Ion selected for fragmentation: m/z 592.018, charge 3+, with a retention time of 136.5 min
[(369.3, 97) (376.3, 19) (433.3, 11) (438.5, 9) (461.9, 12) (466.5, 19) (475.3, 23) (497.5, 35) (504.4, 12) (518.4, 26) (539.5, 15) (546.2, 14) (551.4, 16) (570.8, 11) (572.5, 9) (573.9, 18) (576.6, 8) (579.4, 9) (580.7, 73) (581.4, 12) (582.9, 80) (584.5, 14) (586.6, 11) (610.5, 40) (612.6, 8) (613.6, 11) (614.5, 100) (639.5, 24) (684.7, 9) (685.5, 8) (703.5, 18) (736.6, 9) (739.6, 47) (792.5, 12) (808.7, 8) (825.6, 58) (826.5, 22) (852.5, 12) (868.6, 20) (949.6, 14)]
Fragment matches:
369.3	y3
497.5	y4
610.5	y5
739.6	y6
852.5	y7
949.6	y8
475.3	y8++
580.7	y10++
614.5	b4
825.6	b6
461.9	b7++
518.4	b8++
582.9	b9++
639.5	b10++
703.5	b11++
808.7	b6-NH3
826.5	b6 iso1
Top hit: [+229.1629]-SALLPNPLELQPPR
Est. probability: 99%
Not ruled out: -
PTMs: a TMT 6/10/11-plex tag on the N-terminus
Formula: C78[13C]4H137N20[15N]O22
Explained intensity: 71%
Bonds covered: 7 of 13
Protein's organism: Mus musculus
Stretches of unproven order: S1-L4, P5-N6, P12-R14

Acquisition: organism=Mus musculus. Sample details: strain: Diversity Outbred; material: heart; mixed in run: 10 mice of ages 6, 12 and 18 months, both sexes. Proteins were cut into peptides with trypsin. Note that the data were acquired on Orbitrap Fusion with CID fragmentation. Fragments were measured at unit resolution, so match them within 0.5 m/z.